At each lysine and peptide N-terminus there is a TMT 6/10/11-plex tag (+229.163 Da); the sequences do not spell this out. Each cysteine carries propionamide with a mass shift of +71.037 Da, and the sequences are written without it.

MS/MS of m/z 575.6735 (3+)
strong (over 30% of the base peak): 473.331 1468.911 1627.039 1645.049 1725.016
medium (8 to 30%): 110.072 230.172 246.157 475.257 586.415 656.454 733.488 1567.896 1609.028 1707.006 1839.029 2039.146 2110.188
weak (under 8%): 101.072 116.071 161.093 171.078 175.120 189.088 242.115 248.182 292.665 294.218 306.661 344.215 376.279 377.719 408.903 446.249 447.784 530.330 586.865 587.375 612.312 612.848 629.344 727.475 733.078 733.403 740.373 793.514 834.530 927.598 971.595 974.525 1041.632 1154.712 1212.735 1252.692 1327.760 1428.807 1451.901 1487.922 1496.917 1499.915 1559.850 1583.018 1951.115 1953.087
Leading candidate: KS[+79.9663]HTFLPK [very high]
Monoisotopic mass: 1723.9995 Da; Bond coverage: 7 of 7; Taxon: Mus musculus; Observed mass: 1723.999 Da; Order not fixed by the main ion series: none
Peak labels: 1725.016 (p) | 473.331 (y2) | 110.072 (imm H) | 230.172 (intact tag) | 733.488 (y4) | 586.415 (y3) | 656.454 (b2-H3PO4) | 377.719 (b2²⁺) | 1154.712 (b6-H3PO4) | 834.530 (y5) | 1041.632 (b5-H3PO4) | 793.514 (b3-H3PO4) | 971.595 (y6) | 1252.692 (b6) | 447.784 (b4-H3PO4²⁺) | 974.525 (b4-H2O) | 376.279 (y1) | 446.249 (b3²⁺) | 294.218 (b1²⁺)

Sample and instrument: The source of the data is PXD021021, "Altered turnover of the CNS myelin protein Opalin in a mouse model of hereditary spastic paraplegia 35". This one is from Mus musculus. The sample: material: brain myelin; mixed conditions: wild type and FA2H knockout at 6, 13 and 17 months. Protease used: trypsin. The data come from LTQ Orbitrap Velos. Where isotope peaks gave a fragment's charge, it was converted to its singly charged m/z.